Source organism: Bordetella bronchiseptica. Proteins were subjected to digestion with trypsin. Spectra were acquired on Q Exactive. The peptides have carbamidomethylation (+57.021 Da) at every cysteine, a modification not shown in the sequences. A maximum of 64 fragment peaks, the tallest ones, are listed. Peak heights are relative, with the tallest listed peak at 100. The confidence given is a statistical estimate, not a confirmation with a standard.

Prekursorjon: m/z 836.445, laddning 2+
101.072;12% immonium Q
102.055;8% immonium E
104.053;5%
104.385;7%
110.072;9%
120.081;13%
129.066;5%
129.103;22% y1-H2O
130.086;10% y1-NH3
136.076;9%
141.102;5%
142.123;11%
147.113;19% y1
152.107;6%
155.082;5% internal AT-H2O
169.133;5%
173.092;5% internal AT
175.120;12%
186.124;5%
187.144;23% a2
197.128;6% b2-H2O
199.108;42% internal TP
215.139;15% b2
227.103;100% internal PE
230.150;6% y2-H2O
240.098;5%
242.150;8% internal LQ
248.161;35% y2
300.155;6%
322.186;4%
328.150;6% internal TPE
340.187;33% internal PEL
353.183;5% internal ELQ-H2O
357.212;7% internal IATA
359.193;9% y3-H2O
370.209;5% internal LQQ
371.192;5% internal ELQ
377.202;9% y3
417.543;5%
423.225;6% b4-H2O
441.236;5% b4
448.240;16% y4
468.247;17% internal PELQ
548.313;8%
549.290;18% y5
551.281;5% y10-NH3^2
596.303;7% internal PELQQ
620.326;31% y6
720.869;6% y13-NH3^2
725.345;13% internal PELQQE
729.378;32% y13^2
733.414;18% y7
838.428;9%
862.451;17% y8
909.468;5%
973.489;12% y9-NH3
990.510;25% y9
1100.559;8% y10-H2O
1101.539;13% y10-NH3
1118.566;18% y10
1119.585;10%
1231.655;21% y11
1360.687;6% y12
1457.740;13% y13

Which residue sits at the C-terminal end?
Lysine (K)

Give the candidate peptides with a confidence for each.
LTPELQQEIATAETK
Confidence in the match: secure

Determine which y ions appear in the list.
y1, y2, y3, y4, y5, y6, y7, y8, y9, y10, y11, y12 and y13.